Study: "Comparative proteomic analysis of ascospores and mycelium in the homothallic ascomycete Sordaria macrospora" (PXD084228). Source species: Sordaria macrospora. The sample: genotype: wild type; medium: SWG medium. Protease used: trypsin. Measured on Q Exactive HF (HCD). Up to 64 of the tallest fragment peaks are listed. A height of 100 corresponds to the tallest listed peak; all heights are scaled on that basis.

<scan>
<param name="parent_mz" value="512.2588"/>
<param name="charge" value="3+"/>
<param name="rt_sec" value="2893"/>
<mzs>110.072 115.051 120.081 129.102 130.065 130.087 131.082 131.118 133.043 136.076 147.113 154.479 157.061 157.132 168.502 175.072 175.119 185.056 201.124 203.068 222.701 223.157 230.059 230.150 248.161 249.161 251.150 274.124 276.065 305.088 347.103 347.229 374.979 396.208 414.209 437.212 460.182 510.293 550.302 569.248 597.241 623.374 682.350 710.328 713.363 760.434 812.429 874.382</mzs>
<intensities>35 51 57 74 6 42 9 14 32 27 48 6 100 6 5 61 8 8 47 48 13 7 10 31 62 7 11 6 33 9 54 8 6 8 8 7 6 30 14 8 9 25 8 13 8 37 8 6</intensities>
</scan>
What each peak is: y1 (147.113) | y2 (248.161) | y3 (347.229) | y4 (510.293) | y5 (623.374) | y6 (760.434) | b2 (203.068) | y1-H2O (129.102) | y1-NH3 (130.087) | y2-H2O (230.150) | b2-H2O (185.056) | a2 (175.072) | int(VT) (201.124) | int(LH-CO) (223.157) | int(LH) (251.150) | int(IC(+57.02)) (274.124) | int(C(+57.02)D) (276.065) | int(C(+57.02)DA) (347.103) | int(DALH) (437.212) | H immonium (110.072) | C(cam) immonium (133.043) | Y immonium (136.076)
Best match: SDIC(+57.02)DALHLYVTK (99%)
PTMs: carbamidomethylation on C4 | Molecular formula: C67H107N17O22S | Precursor mass error: +3.2 ppm | Backbone bonds with an ion: 7 of 12 | Protein: Importin N-terminal domain-containing protein (SMACR_04482, A0A8S9A044) | Observed mass: 1533.755 Da | Order not shown by the fragments: S1-D2, I3-L7